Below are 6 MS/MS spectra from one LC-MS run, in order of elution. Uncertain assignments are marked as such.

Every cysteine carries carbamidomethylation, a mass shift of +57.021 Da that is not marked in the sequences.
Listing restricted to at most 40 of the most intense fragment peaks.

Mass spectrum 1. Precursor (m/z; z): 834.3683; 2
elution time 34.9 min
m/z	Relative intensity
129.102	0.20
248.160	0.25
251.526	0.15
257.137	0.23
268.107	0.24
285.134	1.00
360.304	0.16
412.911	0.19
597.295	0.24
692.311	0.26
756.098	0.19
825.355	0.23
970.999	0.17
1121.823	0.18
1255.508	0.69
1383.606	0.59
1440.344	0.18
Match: FHKGEENNDSDFTK - 90%
Modifications: none
Annotation: {"y1-H2O": 129.10, "y2": 248.16, "a2": 257.14, "b2": 285.13, "y5": 597.30, "y12 2+": 692.31, "p-H2O 2+": 825.36, "y11": 1255.51, "y12": 1383.61}

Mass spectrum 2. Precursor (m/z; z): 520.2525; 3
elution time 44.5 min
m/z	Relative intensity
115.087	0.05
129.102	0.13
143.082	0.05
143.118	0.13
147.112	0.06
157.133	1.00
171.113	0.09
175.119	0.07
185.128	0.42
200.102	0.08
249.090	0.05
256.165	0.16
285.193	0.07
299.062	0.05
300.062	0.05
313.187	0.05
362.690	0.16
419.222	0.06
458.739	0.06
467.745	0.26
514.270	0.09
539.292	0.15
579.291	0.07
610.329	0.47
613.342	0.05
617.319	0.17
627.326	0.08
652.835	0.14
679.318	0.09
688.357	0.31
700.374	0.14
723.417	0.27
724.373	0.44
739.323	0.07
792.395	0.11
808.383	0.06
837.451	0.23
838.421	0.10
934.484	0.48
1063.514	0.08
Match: GGPPKPQASCAM[Oxidation]SVR - 60%; alternatively none of these - 40%
Annotation: {"y1": 175.12, "y5": 579.29, "y6": 739.32}
Apparently also in the isolation window: RLGPDALNPGSQAHK, charge 3, m/z 520.95; its peaks: y1 147.11, b5 539.29, b6 610.33, b7 723.42, y7 724.37, y8 838.42

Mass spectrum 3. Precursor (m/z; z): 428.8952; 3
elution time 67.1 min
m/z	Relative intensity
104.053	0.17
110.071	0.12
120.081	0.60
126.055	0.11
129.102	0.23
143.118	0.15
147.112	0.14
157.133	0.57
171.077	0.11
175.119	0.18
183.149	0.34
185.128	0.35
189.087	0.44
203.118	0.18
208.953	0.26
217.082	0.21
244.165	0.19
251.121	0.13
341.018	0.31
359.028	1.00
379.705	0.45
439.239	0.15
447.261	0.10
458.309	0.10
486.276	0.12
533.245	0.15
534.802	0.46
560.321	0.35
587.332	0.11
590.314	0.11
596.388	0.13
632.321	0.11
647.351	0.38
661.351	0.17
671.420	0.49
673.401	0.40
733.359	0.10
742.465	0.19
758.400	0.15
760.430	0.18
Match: SEPDLRPLMAR - 75%; alternatively none of these - 25%
Annotation: {"imm M": 104.05, "y1": 175.12, "a2": 189.09, "b2": 217.08, "y8 2+": 486.28, "y9 2+": 534.80, "y5": 587.33, "y10-H2O 2+": 590.31}

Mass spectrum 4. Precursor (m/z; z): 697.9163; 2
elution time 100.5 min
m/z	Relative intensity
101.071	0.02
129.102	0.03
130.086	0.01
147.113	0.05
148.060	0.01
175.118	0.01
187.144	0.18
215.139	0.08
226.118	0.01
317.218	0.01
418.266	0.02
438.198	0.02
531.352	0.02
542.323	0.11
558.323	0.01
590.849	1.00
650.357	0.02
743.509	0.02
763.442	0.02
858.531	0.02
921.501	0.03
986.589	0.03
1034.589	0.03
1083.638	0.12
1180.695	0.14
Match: TLPPQDLVITGLK - 99%
Modifications: none
Annotation: {"imm Q": 101.07, "y1-H2O": 129.10, "y1-NH3": 130.09, "y1": 147.11, "a2": 187.14, "b2": 215.14, "int. PQ": 226.12, "y3": 317.22, "y4": 418.27, "int. PPQD": 438.20, "y5": 531.35, "y10 2+": 542.32, "y11 2+": 590.85, "y7": 743.51, "y8": 858.53, "y9": 986.59, "y10": 1083.64, "y11": 1180.70}

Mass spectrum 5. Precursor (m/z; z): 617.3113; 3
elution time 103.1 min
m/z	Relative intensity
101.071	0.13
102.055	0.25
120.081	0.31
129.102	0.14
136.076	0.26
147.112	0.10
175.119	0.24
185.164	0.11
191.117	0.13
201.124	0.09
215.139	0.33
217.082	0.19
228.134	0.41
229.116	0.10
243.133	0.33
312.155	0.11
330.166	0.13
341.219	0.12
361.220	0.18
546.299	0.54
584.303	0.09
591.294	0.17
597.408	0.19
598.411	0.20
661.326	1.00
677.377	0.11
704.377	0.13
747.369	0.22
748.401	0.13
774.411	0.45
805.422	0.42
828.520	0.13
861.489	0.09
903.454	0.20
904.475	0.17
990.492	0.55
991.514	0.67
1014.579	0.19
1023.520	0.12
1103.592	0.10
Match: AGVLAGDYISEIDGQSVR - 99%
Modifications: none
Annotation: {"a2": 101.07, "imm E": 102.06, "imm Y": 136.08, "y1": 175.12, "int. IS": 201.12, "int. EI-CO": 215.14, "int. SE": 217.08, "b3": 228.13, "int. ID": 229.12, "int. EI": 243.13, "int. ISE-H2O": 312.16, "int. ISE": 330.17, "b4": 341.22, "y3": 361.22, "y5": 546.30, "b7": 584.30, "y6": 661.33, "b8": 747.37, "y7": 774.41, "y8": 903.45, "y9": 990.49}

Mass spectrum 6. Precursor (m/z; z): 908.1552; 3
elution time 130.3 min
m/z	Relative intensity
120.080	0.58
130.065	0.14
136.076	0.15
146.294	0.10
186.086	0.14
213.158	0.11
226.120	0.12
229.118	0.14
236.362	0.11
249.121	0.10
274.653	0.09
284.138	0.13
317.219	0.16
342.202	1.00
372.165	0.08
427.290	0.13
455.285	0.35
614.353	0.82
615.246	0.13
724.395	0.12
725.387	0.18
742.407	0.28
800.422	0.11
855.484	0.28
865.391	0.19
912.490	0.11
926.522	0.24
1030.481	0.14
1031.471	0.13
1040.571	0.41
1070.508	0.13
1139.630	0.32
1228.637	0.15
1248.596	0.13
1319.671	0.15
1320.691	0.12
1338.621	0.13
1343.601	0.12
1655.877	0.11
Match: IDIIPWSQDPATFVVNALQPAEVAK - 90%
Modifications: none
Annotation: {"imm F": 120.08, "int. NA": 186.09, "int. QP": 226.12, "b2": 229.12, "int. TF": 249.12, "int. PW": 284.14, "y3": 317.22, "b3": 342.20, "a4": 427.29, "b4": 455.29, "y6": 614.35, "y7-H2O": 724.40, "y7-NH3": 725.39, "y7": 742.41, "y8": 855.48, "y9": 926.52, "y10": 1040.57, "y11": 1139.63, "b12-H2O": 1319.67}

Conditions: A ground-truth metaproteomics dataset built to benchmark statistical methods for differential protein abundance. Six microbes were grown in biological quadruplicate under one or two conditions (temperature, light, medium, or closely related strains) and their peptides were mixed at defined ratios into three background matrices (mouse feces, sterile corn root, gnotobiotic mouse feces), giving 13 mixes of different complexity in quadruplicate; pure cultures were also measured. Digestion: trypsin. Which instrument and fragmentation? Orbitrap Exploris 480 and HCD.